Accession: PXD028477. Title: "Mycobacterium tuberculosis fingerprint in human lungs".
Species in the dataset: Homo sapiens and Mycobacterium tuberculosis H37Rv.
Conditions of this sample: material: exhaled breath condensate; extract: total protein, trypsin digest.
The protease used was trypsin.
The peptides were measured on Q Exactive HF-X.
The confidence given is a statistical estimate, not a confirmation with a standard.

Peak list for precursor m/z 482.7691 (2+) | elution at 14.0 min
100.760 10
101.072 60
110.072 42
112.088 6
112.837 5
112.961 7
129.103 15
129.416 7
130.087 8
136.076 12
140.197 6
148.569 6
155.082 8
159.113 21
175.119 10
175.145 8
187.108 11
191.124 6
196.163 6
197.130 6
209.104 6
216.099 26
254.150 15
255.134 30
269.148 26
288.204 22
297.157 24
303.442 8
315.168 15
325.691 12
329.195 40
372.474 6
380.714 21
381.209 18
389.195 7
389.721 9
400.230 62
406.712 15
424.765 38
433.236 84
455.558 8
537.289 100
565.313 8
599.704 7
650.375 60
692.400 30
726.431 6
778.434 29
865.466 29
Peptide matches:
- VSQLHAGPR, 99%
Modifications: none; Elemental formula: C41H69N15O12; Precursor error: -1.4 ppm; Cleavages seen: 7 of 8; Measured neutral mass: 963.524 Da; Order taken from the database: G7-P8
Fragment ions: 537.289: y5; 433.236: y8 2+; 400.230: y4; 650.375: y6; 101.072: Q immonium; 110.072: H immonium; 329.195: y3; 865.466: y8; 778.434: y7; 216.099: SQ internal; 269.148: y5 2+; 297.157: b3-H2O; 159.113: a2; 381.209: y7-NH3 2+; 315.168: b3; 325.691: y6 2+; 187.108: b2; 175.119: y1; 389.721: y7 2+; 155.082: GP internal; 565.313: b5; 209.104: HA internal; 112.088: R-NH3 immonium